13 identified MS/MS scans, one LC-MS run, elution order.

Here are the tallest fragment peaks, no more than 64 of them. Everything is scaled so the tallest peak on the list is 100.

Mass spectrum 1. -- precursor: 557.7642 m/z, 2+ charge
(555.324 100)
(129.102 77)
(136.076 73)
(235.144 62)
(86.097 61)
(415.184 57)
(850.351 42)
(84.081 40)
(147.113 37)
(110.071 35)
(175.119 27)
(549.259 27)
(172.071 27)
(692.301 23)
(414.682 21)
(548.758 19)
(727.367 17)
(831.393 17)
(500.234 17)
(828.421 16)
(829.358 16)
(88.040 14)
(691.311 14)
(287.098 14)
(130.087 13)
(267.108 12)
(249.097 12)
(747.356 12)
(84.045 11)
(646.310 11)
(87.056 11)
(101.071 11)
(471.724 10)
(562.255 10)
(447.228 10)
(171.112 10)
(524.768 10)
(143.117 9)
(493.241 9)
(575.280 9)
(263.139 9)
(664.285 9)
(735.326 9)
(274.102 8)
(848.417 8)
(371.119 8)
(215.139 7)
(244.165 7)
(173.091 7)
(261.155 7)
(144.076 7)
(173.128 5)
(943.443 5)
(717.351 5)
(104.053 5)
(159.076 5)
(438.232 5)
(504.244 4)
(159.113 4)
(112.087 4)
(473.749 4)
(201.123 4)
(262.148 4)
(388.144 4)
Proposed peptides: {"NGDTGDPSPVR": "90%"}
Molecular formula: C44H71N15O19; Mass error: +7.9 ppm; Intensity explained: 24%; Bonds covered: 5 of 10; Neutral mass: 1113.514 Da
Peak identities: a1 (87.056) | imm. D (88.040) | imm. R-NH3 (112.087) | a2 (144.076) | b2 (172.071) | y1 (175.119) | internal GDT (274.102) | b3 (287.098) | b4-NH3 (371.119) | b4 (388.144) | p-H2O++ (548.758) | y5 (555.324) | y7 (727.367) | y8 (828.421) | y9 (943.443)

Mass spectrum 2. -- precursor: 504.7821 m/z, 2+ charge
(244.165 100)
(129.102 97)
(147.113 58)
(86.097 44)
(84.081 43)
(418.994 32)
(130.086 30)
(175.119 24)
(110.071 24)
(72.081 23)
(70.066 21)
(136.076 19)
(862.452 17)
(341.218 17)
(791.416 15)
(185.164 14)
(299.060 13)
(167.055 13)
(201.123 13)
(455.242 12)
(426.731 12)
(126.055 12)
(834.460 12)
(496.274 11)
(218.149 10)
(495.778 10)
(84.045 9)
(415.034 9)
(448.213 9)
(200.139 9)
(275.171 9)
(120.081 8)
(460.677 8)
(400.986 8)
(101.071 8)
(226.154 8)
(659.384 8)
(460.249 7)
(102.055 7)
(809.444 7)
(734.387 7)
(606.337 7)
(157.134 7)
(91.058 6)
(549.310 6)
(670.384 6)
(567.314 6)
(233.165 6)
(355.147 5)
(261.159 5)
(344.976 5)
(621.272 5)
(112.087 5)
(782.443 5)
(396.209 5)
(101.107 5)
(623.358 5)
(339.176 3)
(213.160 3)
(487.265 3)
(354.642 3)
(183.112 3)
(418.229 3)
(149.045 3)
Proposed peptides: {"(pyro)-QARPLGQGAK": "99%"}
Molecular formula: C43H73N15O13; Mass error: -1.6 ppm; Intensity explained: 50%; Bonds covered: 6 of 9; Protein match: ATP synthase subunit gamma (100115633, A0A7M6UG97); Neutral mass: 1007.550 Da
Peak identities: imm. P (70.066) | a1 (84.045) | imm. K-NH3 (84.081) | imm. L/I (86.097) | imm. Q (101.071) | imm. K (101.107) | imm. R-NH3 (112.087) | y1-H2O (129.102) | y1-NH3 (130.086) | y1 (147.113) | y2-H2O (200.139) | y2-NH3 (201.123) | y2 (218.149) | y3 (275.171) | b3 (339.176) | b8++ (396.209) | y5 (460.249) | p-H2O++ (495.778) | p-NH3++ (496.274) | b5 (549.310) | b6 (606.337) | y7 (670.384) | b7 (734.387) | b8 (791.416) | a9 (834.460) | b9 (862.452)

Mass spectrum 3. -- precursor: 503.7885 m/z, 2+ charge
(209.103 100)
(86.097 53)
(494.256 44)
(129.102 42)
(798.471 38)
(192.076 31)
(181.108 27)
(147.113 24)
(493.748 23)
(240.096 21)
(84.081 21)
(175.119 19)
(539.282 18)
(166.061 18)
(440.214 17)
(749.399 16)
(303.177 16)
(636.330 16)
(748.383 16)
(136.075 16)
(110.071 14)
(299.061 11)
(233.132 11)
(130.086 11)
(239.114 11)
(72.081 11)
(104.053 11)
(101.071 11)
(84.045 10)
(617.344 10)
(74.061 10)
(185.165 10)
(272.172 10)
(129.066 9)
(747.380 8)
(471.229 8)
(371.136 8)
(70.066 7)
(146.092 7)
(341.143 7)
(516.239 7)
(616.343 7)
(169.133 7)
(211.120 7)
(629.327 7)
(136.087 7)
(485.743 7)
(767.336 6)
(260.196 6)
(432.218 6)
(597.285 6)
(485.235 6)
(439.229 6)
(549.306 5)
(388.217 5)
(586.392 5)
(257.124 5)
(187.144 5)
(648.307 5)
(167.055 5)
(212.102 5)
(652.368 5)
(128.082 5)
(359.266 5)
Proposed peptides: {"AHPDGAVVIK": "99%"}
Molecular formula: C45H75N13O13; Mass error: +1.7 ppm; Intensity explained: 46%; Bonds covered: 5 of 9; Protein match: Microtubule-actin cross-linking factor 1 (A0A7M7Q4I4); Neutral mass: 1005.562 Da
Peak identities: imm. P (70.066) | imm. V (72.081) | imm. K-NH3 (84.081) | imm. L/I (86.097) | imm. H (110.071) | y1-H2O (129.102) | y1-NH3 (130.086) | y1 (147.113) | a2 (181.108) | b2 (209.103) | y2 (260.196) | internal PDGA (341.143) | y3 (359.266) | internal PDGAV (440.214) | internal PDGAVV (539.282) | y6 (586.392) | b7 (648.307) | b8 (747.380) | y8 (798.471)

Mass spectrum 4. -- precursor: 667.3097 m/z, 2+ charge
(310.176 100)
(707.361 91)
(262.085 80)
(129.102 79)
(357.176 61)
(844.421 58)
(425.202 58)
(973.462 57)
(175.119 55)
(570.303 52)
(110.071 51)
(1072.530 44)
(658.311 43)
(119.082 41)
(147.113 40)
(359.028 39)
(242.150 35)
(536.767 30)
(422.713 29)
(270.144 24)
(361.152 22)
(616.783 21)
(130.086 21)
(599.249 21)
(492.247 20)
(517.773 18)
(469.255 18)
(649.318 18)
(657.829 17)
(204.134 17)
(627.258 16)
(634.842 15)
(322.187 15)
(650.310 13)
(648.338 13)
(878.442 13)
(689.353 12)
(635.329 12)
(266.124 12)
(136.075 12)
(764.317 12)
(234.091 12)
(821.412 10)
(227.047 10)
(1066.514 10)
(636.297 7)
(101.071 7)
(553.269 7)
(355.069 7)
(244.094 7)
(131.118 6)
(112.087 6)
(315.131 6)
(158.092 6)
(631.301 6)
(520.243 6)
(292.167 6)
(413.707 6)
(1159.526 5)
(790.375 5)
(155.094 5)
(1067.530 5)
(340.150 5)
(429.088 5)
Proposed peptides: {"TC(cam)VEHHTFFR": "99%"}
Molecular formula: C59H84N18O16S; Mass error: +1.1 ppm; Intensity explained: 44%; Bonds covered: 9 of 9; Neutral mass: 1332.605 Da
Peak identities: imm. H (110.071) | imm. R-NH3 (112.087) | y1-NH3 (158.092) | y1 (175.119) | a2 (234.091) | b2 (262.085) | y2 (322.187) | b3 (361.152) | y6-H2O++ (413.707) | y6++ (422.713) | y3 (469.255) | y8++ (536.767) | y4 (570.303) | y9++ (616.783) | b5 (627.258) | y5-H2O (689.353) | y5 (707.361) | b6 (764.317) | y6 (844.421) | y7 (973.462) | y8 (1072.530)

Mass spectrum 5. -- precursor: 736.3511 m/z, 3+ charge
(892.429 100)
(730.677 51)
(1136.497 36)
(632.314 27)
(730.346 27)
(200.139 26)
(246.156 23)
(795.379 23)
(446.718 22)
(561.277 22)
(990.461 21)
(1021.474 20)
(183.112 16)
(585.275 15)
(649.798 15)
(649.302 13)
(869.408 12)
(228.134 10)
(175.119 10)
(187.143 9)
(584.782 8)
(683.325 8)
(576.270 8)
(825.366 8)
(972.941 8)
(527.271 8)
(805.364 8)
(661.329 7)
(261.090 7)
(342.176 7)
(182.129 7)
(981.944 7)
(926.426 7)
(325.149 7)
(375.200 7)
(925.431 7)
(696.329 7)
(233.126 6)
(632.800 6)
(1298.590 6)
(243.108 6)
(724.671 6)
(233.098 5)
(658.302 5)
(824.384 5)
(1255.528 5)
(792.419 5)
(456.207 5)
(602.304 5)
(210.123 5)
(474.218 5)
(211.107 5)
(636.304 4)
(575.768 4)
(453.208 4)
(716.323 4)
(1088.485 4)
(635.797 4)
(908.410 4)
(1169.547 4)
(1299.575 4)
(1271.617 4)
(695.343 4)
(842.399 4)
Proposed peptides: {"QVNQKDETKDEPYAWEAR": "99%"}
Molecular formula: C95H143N27O34; Mass error: +1.1 ppm; Intensity explained: 83%; Bonds covered: 15 of 17; Neutral mass: 2206.031 Da
Peak identities: y1 (175.119) | a2 (200.139) | b2-H2O (210.123) | b2-NH3 (211.107) | b2 (228.134) | internal NQ (243.108) | y2 (246.156) | b3-NH3 (325.149) | b3 (342.176) | y3 (375.200) | y7++ (446.718) | b4-NH3 (453.208) | internal KDET (474.218) | b9-H2O++ (527.271) | y4 (561.277) | b10-H2O++ (584.782) | b10-NH3++ (585.275) | y5 (632.314) | y10++ (632.800) | b11-H2O++ (649.302) | b11-NH3++ (649.798) | y11++ (683.325) | b6-H2O (695.343) | b6-NH3 (696.329) | p-H2O+++ (730.346) | p-NH3+++ (730.677) | y6 (795.379) | y13++ (805.364) | b7-H2O (824.384) | b7-NH3 (825.366) | b7 (842.399) | y14++ (869.408) | y7 (892.429) | b15-NH3++ (908.410) | b8-H2O (925.431) | b8-NH3 (926.426) | b16-NH3++ (972.941) | y16-NH3++ (981.944) | y16++ (990.461) | y8 (1021.474) | y9 (1136.497) | b10-NH3 (1169.547) | b11-NH3 (1298.590)

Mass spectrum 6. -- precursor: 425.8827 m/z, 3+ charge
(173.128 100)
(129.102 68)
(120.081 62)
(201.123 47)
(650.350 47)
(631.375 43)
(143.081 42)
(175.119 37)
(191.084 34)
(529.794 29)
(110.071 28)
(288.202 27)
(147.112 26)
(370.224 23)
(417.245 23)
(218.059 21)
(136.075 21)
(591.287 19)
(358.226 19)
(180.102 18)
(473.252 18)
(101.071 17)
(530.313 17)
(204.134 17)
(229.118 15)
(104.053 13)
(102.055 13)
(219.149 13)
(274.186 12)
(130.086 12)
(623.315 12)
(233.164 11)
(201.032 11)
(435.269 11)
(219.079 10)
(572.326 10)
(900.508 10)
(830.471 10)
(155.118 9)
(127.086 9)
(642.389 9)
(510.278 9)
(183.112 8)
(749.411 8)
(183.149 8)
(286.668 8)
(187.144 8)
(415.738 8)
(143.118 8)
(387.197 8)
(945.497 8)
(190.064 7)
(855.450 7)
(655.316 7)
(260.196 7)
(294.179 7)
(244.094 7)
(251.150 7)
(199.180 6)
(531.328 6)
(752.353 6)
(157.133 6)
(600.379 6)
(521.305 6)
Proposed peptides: {"GC(cam)LDDIRLEGK": "90%"}
Molecular formula: C52H90N16O19S; Mass error: -2.0 ppm; Intensity explained: 22%; Bonds covered: 6 of 10; Neutral mass: 1274.626 Da
Peak identities: imm. E (102.055) | y1-H2O (129.102) | y1-NH3 (130.086) | y1 (147.112) | a2 (190.064) | y2 (204.134) | b2 (218.059) | y6++ (358.226) | y7++ (415.738) | y8++ (473.252) | y9++ (529.794) | y7 (830.471) | y8 (945.497)

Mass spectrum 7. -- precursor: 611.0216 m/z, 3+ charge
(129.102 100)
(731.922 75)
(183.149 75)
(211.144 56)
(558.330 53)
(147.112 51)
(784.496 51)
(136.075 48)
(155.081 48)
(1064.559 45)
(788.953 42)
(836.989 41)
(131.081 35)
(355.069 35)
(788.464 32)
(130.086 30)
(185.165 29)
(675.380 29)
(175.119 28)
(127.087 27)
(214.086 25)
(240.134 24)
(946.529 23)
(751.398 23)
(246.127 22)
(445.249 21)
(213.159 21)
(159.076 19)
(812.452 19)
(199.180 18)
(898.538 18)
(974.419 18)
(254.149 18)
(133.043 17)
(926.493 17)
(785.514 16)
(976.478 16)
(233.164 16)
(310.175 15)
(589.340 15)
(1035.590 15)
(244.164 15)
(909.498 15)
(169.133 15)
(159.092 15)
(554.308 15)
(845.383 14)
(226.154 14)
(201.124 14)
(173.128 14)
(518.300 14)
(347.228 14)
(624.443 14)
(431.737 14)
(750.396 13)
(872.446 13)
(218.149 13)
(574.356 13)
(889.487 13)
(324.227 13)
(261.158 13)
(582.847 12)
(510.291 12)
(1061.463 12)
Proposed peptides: {"SAPLLADKHNPLVNTLK": "99%"}
Molecular formula: C82H139N23O24; Mass error: +3.6 ppm; Intensity explained: 37%; Bonds covered: 9 of 16; Protein match: Nicalin (100121347, A0A7M7G6Y4); Neutral mass: 1830.043 Da
Peak identities: y1-H2O (129.102) | y1-NH3 (130.086) | a2 (131.081) | y1 (147.112) | b2 (159.076) | internal PLL (324.227) | internal PLLAD (510.291) | y9++ (518.300) | y15+++ (558.330) | y5 (574.356) | y12++ (675.380) | y13++ (731.922) | y7 (784.496) | y14++ (788.464) | y15++ (836.989) | y8 (898.538) | y9 (1035.590)

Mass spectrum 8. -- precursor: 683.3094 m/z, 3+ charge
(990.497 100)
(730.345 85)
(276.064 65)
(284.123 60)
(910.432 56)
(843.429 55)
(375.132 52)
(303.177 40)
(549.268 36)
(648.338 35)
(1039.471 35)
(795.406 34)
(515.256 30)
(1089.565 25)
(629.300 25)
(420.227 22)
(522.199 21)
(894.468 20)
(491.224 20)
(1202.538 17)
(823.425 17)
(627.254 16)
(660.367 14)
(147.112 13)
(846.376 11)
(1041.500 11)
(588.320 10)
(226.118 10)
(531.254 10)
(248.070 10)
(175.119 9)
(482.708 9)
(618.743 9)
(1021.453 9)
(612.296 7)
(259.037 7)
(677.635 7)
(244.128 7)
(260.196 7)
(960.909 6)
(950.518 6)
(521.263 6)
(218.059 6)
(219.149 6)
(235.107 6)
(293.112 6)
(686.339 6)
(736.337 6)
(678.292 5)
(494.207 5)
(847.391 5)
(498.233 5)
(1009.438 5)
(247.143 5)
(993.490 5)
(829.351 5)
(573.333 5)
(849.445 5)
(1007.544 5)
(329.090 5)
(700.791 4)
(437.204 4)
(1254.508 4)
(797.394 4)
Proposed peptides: {"KDKEQGC(cam)YEDFVEC(cam)LK": "99%"}
Molecular formula: C87H134N22O31S2; Mass error: +1.8 ppm; Intensity explained: 30%; Bonds covered: 11 of 15; Protein match: Myosin light chain alkali (A0A7M7HFB4); Neutral mass: 2046.906 Da
Peak identities: y1 (147.112) | b2-H2O (226.118) | b2 (244.128) | y2 (260.196) | y3 (420.227) | y4-H2O (531.254) | y4 (549.268) | b5-NH3 (612.296) | b10-NH3++ (618.743) | b10++ (627.254) | y5 (648.338) | p-NH3+++ (677.635) | b6 (686.339) | b11++ (700.791) | y6 (795.406) | b7-NH3 (829.351) | b7 (846.376) | y7 (910.432) | b8 (1009.438) | y8 (1039.471) | y9 (1202.538)
Another precursor seems to contribute: DC(cam)VFITNPDQR (2+, m/z 682.82): y1 (175.119) | b2 (276.064) | y2 (303.177) | b3 (375.132) | y4 (515.256) | b4 (522.199) | y5 (629.300) | y6 (730.345) | y7 (843.429) | y8 (990.497) | y9 (1089.565)

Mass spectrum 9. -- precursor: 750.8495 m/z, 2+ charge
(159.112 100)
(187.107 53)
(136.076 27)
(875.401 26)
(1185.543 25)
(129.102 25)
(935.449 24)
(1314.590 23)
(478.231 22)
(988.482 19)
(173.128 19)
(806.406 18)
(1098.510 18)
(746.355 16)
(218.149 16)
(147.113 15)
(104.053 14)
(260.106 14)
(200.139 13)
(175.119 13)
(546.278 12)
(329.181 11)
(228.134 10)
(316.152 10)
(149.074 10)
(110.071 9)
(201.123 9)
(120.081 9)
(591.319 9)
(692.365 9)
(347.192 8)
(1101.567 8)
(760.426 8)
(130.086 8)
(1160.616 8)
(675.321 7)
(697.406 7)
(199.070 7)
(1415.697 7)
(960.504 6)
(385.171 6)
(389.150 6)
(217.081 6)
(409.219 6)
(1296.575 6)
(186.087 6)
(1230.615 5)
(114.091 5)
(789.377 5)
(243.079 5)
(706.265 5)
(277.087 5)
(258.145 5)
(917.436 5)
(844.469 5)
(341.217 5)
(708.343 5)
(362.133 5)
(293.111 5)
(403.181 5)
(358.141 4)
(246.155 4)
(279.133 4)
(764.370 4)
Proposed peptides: {"SVESYENTIMEAK": "99%"}
Molecular formula: C63H101N15O25S; Mass error: +2.0 ppm; Intensity explained: 63%; Bonds covered: 11 of 12; Neutral mass: 1499.684 Da
Peak identities: imm. M (104.053) | y1-H2O (129.102) | y1-NH3 (130.086) | imm. Y (136.076) | y1 (147.113) | a2 (159.112) | b2 (187.107) | internal ES-H2O (199.070) | y2-H2O (200.139) | y2-NH3 (201.123) | internal ES (217.081) | y2 (218.149) | internal YE (293.111) | b3 (316.152) | y3-H2O (329.181) | y3 (347.192) | b4-H2O (385.171) | b4 (403.181) | y4 (478.231) | y5 (591.319) | y6 (692.365) | y7-NH3 (789.377) | y7 (806.406) | y8-H2O (917.436) | y8 (935.449) | y9 (1098.510) | y10 (1185.543) | y11-H2O (1296.575) | y11 (1314.590)
Another precursor seems to contribute: MQEM(ox)VAQGQELIEAEHYAR (3+, m/z 750.35): y1 (175.119) | y2 (246.155) | b2 (260.106) | b3 (389.150) | y3 (409.219) | y4 (546.278) | y5 (675.321) | y6 (746.355) | y7 (875.401) | y8 (988.482) | y9 (1101.567) | y10 (1230.615) | y12 (1415.697)

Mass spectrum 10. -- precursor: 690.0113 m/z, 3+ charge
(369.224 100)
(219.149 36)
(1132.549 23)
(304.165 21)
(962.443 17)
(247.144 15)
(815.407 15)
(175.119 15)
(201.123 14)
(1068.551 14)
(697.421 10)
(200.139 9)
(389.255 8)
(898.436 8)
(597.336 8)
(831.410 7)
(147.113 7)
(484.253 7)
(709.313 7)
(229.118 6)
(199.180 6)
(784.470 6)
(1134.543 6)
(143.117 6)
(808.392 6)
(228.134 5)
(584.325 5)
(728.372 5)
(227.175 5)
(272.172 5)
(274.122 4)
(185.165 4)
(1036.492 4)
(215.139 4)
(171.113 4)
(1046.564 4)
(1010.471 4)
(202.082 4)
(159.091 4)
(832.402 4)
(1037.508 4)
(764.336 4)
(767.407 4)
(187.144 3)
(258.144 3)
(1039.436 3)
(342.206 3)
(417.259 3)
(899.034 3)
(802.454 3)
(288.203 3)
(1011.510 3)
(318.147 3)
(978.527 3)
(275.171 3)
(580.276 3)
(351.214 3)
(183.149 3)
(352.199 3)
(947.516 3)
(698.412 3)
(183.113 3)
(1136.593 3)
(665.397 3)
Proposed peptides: {"FVTQITDQVDLVEMNSTK": "90%"}
Molecular formula: C89H146N22O32S; Mass error: -3.6 ppm; Intensity explained: 15%; Bonds covered: 6 of 17; Neutral mass: 2067.012 Da
Peak identities: y1 (147.113) | a2 (219.149) | b2 (247.144) | y5 (580.276) | y6 (709.313) | y7 (808.392) | y9 (1036.492)
Another precursor seems to contribute: FVGLM(ox)SMIDPPR (2+, m/z 689.84): y1 (175.119) | y2 (272.172) | b3 (304.165) | y3 (369.224) | y4 (484.253) | y5 (597.336) | y6 (728.372) | y7 (815.407) | y8 (962.443) | b9 (1010.471) | y10 (1132.549)

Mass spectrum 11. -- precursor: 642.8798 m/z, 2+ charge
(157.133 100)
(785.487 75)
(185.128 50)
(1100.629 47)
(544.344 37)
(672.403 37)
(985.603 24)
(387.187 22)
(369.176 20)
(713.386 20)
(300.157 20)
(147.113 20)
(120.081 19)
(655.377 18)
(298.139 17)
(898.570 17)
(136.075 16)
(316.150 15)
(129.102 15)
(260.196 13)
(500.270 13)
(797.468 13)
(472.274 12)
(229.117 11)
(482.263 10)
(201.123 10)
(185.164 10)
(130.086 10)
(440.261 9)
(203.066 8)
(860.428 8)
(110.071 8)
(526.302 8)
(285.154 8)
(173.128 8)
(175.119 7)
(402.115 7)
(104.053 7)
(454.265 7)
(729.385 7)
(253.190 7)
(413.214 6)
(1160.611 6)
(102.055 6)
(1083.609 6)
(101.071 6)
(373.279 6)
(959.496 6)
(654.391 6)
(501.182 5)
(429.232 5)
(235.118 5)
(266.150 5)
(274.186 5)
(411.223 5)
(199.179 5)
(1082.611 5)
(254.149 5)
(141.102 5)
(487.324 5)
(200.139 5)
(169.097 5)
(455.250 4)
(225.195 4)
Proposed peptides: {"ALDSLLQGNLLK": "99%"}
Molecular formula: C57H101N15O18; Mass error: +0.1 ppm; Intensity explained: 74%; Bonds covered: 10 of 11; Neutral mass: 1283.745 Da
Peak identities: imm. Q (101.071) | y1-H2O (129.102) | y1-NH3 (130.086) | y1 (147.113) | a2 (157.133) | internal SL-CO (173.128) | b2 (185.128) | internal SL (201.123) | internal DS (203.066) | internal LD (229.117) | y2 (260.196) | internal GNL (285.154) | internal LDS-H2O (298.139) | b3 (300.157) | internal LDS (316.150) | b4-H2O (369.176) | y3 (373.279) | b4 (387.187) | internal LQGN (413.214) | internal LDSL (429.232) | a5 (472.274) | b5-H2O (482.263) | y4 (487.324) | b5 (500.270) | y5 (544.344) | y6-NH3 (655.377) | y6 (672.403) | y7 (785.487) | y8 (898.570) | y9 (985.603) | y10-H2O (1082.611) | y10-NH3 (1083.609) | y10 (1100.629)

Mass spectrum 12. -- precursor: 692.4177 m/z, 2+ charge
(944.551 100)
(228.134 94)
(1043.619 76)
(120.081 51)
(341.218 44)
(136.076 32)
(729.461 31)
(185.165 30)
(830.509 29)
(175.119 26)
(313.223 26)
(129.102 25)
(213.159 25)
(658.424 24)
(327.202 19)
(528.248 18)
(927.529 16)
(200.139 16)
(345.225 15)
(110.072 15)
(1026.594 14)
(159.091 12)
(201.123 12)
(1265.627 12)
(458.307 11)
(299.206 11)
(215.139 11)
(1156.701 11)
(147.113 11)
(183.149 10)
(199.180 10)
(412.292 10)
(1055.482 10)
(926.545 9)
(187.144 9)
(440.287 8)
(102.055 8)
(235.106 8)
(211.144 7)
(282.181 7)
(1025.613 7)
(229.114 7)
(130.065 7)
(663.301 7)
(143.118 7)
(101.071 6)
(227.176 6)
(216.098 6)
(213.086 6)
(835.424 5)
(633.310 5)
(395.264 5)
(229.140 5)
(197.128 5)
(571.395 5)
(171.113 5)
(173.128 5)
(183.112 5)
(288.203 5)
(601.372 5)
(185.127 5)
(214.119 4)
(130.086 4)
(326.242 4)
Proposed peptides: {"GGIIVNTASILGLR": "99%"}
Molecular formula: C61H110N18O18; Mass error: -2.7 ppm; Intensity explained: 67%; Bonds covered: 11 of 13; Protein match: Uncharacterized protein (A0A7M7PW38); Neutral mass: 1382.821 Da
Peak identities: internal GI-CO (143.118) | internal GI (171.113) | internal SI-CO (173.128) | y1 (175.119) | internal SI-H2O (183.112) | internal IV-CO (185.165) | internal II-CO (199.180) | a3 (200.139) | internal SI (201.123) | internal IV (213.159) | internal VN (214.119) | internal NT (216.098) | internal II (227.176) | b3 (228.134) | y2 (288.203) | a4 (313.223) | internal IIV (326.242) | internal IVN (327.202) | b4 (341.218) | y3 (345.225) | a5 (412.292) | b5 (440.287) | y4 (458.307) | y5 (571.395) | y6 (658.424) | y7 (729.461) | y8 (830.509) | y9-NH3 (927.529) | y9 (944.551) | y10-H2O (1025.613) | y10-NH3 (1026.594) | y10 (1043.619) | y11 (1156.701)

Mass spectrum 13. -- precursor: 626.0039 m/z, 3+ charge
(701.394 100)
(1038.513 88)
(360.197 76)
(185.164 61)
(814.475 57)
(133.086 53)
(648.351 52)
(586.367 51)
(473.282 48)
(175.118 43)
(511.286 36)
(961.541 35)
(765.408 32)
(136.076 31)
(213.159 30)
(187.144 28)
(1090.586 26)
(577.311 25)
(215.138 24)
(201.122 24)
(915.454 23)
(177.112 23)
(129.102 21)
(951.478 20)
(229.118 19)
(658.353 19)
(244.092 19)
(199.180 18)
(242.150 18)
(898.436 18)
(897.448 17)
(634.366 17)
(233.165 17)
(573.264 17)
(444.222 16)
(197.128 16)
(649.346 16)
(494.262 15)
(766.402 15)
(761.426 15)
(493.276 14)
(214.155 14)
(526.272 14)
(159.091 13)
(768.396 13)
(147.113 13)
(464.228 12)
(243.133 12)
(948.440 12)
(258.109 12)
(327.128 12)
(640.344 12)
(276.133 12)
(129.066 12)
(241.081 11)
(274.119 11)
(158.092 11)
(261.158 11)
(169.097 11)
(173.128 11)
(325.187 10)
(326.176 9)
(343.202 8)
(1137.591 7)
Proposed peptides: {"QITPAFQEFLDLLGQR": "99%"}
Molecular formula: C86H134N22O25; Mass error: +0.4 ppm; Intensity explained: 54%; Bonds covered: 11 of 15; Neutral mass: 1874.990 Da
Peak identities: y1-NH3 (158.092) | internal PA (169.097) | y1 (175.118) | internal IT-CO (187.144) | internal IT-H2O (197.128) | internal LD-CO (201.122) | a2 (214.155) | internal IT (215.138) | internal LD (229.118) | internal FL-CO (233.165) | b2 (242.150) | internal QE (258.109) | internal FL (261.158) | internal FQ (276.133) | b3-H2O (325.187) | y3 (360.197) | internal PAFQ (444.222) | y4 (473.282) | b5-H2O (493.276) | b5-NH3 (494.262) | b5 (511.286) | internal PAFQE (573.264) | y5 (586.367) | b6-H2O (640.344) | b6 (658.353) | y6 (701.394) | b7-H2O (768.396) | y7 (814.475) | b8-H2O (897.448) | b8 (915.454) | y8 (961.541) | y9 (1090.586)

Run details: This one is from Nasonia vitripennis. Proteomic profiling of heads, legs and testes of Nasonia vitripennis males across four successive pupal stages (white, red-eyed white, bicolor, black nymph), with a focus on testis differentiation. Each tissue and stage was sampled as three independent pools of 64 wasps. The sample was digested using trypsin. For these measurements the instrument was Q Exactive HF.